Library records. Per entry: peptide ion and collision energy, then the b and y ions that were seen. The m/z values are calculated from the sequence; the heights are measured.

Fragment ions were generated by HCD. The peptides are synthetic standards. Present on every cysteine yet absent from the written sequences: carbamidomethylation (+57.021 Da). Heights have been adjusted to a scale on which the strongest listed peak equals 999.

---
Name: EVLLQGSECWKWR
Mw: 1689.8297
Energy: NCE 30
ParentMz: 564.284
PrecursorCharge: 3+
moz: [175.119,229.118,342.202,361.198,418.205,482.727,489.293,526.243,554.753,618.783,675.325,731.867,781.401,835.403,964.446,1051.478,1108.499,1236.558]
relInt: [168,295,116,185,82,53,94,83,999,620,566,399,16,105,45,48,243,52]
ann: ["y1+","b2+","b3+","y2+","y5++","y6++","y3+","y7++","y8++","y9++","y10++","y11++","y12++","y5+","y6+","y7+","y8+","y9+"]

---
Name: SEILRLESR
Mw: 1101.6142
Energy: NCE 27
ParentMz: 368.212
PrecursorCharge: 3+
moz: [175.119,217.082,262.151,330.166,330.693,387.235,391.194,443.777,504.278,508.298,599.351,712.435,841.478]
relInt: [25,119,128,5,50,259,15,999,35,219,4,8,3]
ann: ["y1+","b2+","y2+","b3+","y5++","y6++","y3+","y7++","y4+","y8++","b5+","b6+","b7+"]

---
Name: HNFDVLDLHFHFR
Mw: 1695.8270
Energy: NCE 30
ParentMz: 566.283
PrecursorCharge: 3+
moz: [175.119,252.109,322.187,372.190,428.732,459.246,486.246,514.204,542.788,546.267,592.322,606.315,613.273,649.836,723.370,726.357,743.374,780.391,841.384,856.458,954.468,971.485,1084.569]
relInt: [247,428,77,491,558,368,60,165,172,140,72,999,306,58,311,64,361,238,502,200,226,284,77]
ann: ["y1+","b2+","y2+","y5++","y6++","y3+","y7++","b4+","y8++","b9++","y9++","y4+","b5+","y10++","y11++","b6+","y5+","y12++","b7+","y6+","b8+","y7+","y8+"]

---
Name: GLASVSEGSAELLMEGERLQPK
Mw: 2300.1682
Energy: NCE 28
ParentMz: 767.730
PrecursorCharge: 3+
moz: [147.113,171.113,242.150,244.166,329.182,372.224,428.250,641.409,657.366,721.887,757.406,800.922,827.473,829.433,893.954,937.470,956.516,987.004,1030.520,1066.039,1087.556,1200.641]
relInt: [35,214,144,206,104,13,38,25,21,33,56,68,46,324,190,999,57,256,357,168,71,37]
ann: ["y1+","b2+","b3+","y2+","b4+","y3+","b5+","y5+","y11++","y12++","y13++","y14++","y7+","y15++","y16++","y17++","y8+","y18++","y19++","y20++","y9+","y10+"]

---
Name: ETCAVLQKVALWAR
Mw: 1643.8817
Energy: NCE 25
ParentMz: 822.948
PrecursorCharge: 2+
moz: [175.119,246.156,391.128,432.235,462.165,542.835,545.319,561.234,592.369,616.357,627.888,674.318,707.903,715.425,758.427,802.376,843.520,971.578,1029.540,1084.663,1100.577,1183.731,1213.661,1254.768]
relInt: [106,138,61,231,377,40,159,395,106,420,114,194,375,448,425,148,474,678,215,999,55,245,139,140]
ann: ["y1+","y2+","b3+","y3+","b4+","y9++","y4+","b5+","y10++","y5+","y11++","b6+","y12++","y6+","y13++","b7+","y7+","y8+","b9+","y9+","b10+","y10+","b11+","y11+"]

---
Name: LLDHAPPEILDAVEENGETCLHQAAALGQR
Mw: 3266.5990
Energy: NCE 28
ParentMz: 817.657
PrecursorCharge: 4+
moz: [175.119,227.175,240.134,342.202,360.199,437.227,493.769,550.298,550.311,607.824,643.343,663.341,686.394,692.877,727.862,756.373,757.398,761.366,813.394,873.446,877.916,907.452,942.437,951.512,986.531,991.971,1014.484,1027.490,1085.003]
relInt: [237,263,73,147,132,292,300,412,412,999,624,140,101,98,122,466,343,204,787,513,450,191,930,197,557,399,223,216,286]
ann: ["y1+","b2+","b4++","b3+","y3+","b8++","b9++","b5+","b10++","b11++","b12++","y12++","y7+","b13++","y13++","y14++","b14++","y21+++","y15++","b8+","y16++","b17++","y17++","y9+","b9+","y18++","y28+++","y19++","y20++"]